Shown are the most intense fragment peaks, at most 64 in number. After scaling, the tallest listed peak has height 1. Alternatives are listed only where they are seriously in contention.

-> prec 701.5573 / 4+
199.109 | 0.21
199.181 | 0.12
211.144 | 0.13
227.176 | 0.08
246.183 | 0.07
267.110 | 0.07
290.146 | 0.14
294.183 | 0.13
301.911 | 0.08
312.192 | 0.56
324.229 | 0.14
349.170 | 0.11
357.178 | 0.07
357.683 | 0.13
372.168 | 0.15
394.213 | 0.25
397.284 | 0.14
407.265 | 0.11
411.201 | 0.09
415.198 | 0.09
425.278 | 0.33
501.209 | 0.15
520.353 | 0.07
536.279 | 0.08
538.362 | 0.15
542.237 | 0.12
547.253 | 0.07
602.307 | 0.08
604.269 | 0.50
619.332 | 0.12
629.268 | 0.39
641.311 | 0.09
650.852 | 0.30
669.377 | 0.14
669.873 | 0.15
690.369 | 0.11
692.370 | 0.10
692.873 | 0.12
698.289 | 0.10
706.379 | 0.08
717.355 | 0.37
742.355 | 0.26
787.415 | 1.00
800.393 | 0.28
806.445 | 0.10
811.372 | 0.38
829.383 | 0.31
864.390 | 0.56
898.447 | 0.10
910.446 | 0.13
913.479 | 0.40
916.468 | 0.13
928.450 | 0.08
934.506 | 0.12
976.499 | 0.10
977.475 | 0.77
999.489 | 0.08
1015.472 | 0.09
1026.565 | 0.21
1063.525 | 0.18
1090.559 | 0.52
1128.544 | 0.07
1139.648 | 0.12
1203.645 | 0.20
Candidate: AYHEQLSVAEITNAC(cam)FEPANQMVK plus an iron(III) ion in place of three protons (+52.911 Da), site not determined [0.90]
Measured neutral mass: 2802.200 Da
Labelled peaks:
199.109 | 0.21 ?
199.181 | 0.12 ?
211.144 | 0.13 ?
227.176 | 0.08 ?
246.183 | 0.07 y2
267.110 | 0.07 ?
290.146 | 0.14 ?
294.183 | 0.13 ?
301.911 | 0.08 ?
312.192 | 0.56 ?
324.229 | 0.14 ?
349.170 | 0.11 ?
357.178 | 0.07 ?
357.683 | 0.13 ?
372.168 | 0.15 b3
394.213 | 0.25 y7^2+
397.284 | 0.14 ?
407.265 | 0.11 ?
411.201 | 0.09 PANQ internal
415.198 | 0.09 b7^2+
425.278 | 0.33 ?
501.209 | 0.15 b4
520.353 | 0.07 ?
536.279 | 0.08 ?
538.362 | 0.15 ?
542.237 | 0.12 PANQM internal
547.253 | 0.07 ?
602.307 | 0.08 y5-17
604.269 | 0.50 ?
619.332 | 0.12 y5
629.268 | 0.39 b5
641.311 | 0.09 PANQMV internal
650.852 | 0.30 ?
669.377 | 0.14 ?
669.873 | 0.15 ?
690.369 | 0.11 y6
692.370 | 0.10 ?
692.873 | 0.12 ?
698.289 | 0.10 b12^2+
706.379 | 0.08 ?
717.355 | 0.37 ?
742.355 | 0.26 b6
787.415 | 1.00 y7
800.393 | 0.28 ?
806.445 | 0.10 ?
811.372 | 0.38 b7-18
829.383 | 0.31 b7
864.390 | 0.56 ?
898.447 | 0.10 y8-18
910.446 | 0.13 b8-18
913.479 | 0.40 ?
916.468 | 0.13 y8
928.450 | 0.08 b8
934.506 | 0.12 ?
976.499 | 0.10 ?
977.475 | 0.77 ?
999.489 | 0.08 b9
1015.472 | 0.09 ?
1026.565 | 0.21 ?
1063.525 | 0.18 y9
1090.559 | 0.52 ?
1128.544 | 0.07 ?
1139.648 | 0.12 ?
1203.645 | 0.20 ?

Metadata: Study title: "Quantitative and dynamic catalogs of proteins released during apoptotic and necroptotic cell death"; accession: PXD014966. The sample was sourced from Homo sapiens. The sample: time: 3 h; method: label-free. Digestion protease: trypsin. Ions fragmented via HCD.